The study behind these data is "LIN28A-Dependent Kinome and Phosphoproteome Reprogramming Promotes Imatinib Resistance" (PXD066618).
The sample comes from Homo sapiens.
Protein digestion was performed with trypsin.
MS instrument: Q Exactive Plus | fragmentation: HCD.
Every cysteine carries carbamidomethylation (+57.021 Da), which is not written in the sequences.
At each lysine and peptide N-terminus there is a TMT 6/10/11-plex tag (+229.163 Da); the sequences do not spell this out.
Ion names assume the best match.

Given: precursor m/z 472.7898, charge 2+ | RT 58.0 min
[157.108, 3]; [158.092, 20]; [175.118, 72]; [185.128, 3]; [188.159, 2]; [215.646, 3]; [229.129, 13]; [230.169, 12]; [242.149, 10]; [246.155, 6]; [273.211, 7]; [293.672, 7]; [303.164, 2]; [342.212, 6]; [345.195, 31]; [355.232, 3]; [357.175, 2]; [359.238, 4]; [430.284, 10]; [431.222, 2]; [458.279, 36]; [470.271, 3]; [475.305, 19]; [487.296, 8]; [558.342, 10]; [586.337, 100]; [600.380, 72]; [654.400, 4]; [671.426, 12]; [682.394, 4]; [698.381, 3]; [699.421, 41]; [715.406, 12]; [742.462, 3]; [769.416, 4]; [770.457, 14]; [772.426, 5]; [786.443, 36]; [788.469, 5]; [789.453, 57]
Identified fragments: 586.337 -> b4, 175.118 -> y1, 600.380 -> y6, 699.421 -> b5, 458.279 -> b2, 345.195 -> b1, 158.092 -> y1-17, 770.457 -> b6, 229.129 -> y2-17, 671.426 -> a5, 230.169 -> intact tag, 558.342 -> a4, 242.149 -> internal IGA, 487.296 -> y5, 342.212 -> y3-17, 246.155 -> y2, 359.238 -> y3, 470.271 -> y5-17, 157.108 -> y1-18, 185.128 -> internal AI, 355.232 -> internal IGAI, 742.462 -> a6
Sequence: DIGAIAR [possible] or DLGALAR [possible]
Mass alone cannot separate the I and L versions.
Observed mass: 943.565 Da